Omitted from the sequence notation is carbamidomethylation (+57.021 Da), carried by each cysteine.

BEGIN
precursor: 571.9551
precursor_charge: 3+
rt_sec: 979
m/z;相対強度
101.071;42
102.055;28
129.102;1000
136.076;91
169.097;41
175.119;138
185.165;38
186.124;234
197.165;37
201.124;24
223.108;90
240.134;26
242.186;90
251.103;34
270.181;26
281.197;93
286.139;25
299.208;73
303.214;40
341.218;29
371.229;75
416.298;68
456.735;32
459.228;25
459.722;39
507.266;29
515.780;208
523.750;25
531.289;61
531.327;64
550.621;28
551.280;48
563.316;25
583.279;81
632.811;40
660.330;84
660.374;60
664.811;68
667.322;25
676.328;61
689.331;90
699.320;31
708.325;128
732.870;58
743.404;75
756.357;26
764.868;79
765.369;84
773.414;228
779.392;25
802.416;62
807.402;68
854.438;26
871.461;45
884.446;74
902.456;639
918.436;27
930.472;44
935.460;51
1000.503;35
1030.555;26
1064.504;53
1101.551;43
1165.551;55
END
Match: GKLSYTQ(+0.98)QM(+15.99)EDLKR
Assignment confidence: secure, 98%
Chemical formula: C72H120N20O26S; Mass error: +1.8 ppm; Share of listed intensity explained: 42%; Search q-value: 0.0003; Precursor neutral mass: 1712.843 Da
Assigned peaks: [(101.071, "Imm-Q"), (102.055, "Imm-E"), (136.076, "Imm-Y"), (169.097, "b2-NH3+"), (175.119, "y1+"), (186.124, "b2+"), (281.197, "b3-H2O+"), (299.208, "b3+"), (303.214, "y2+"), (416.298, "y3+"), (459.228, "y7-H2O++"), (459.722, "y7-NH3++"), (523.750, "y8-H2O++"), (531.289, "b5-H2O+"), (531.327, "y4+"), (550.621, "parent-CH4SO+++"), (551.280, "y9-CH4SO++"), (583.279, "y9++"), (632.811, "y10-CH4SO++"), (664.811, "y10++"), (676.328, "y11-CH4SO++"), (699.320, "y11-H2O++"), (708.325, "y11++"), (732.870, "y12-CH4SO++"), (743.404, "y6-CH4SO+"), (756.357, "y12-NH3++"), (764.868, "y12++"), (765.369, "y12++ isotope"), (779.392, "b7+"), (807.402, "y6+"), (871.461, "y7-CH4SO+"), (918.436, "y7-NH3+"), (935.460, "y7+"), (1000.503, "y8-CH4SO+"), (1064.504, "y8+"), (1101.551, "y9-CH4SO+"), (1165.551, "y9+")]

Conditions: Sample: Homo sapiens. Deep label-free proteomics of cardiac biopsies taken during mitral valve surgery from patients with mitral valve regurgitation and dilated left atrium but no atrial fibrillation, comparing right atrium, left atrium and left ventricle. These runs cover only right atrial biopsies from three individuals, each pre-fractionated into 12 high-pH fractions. The sample: material: right atrium biopsy; clinical group: mitral valve regurgitation; fraction: 7. Peptides were produced with trypsin as the protease. Instrument: Q Exactive, HCD.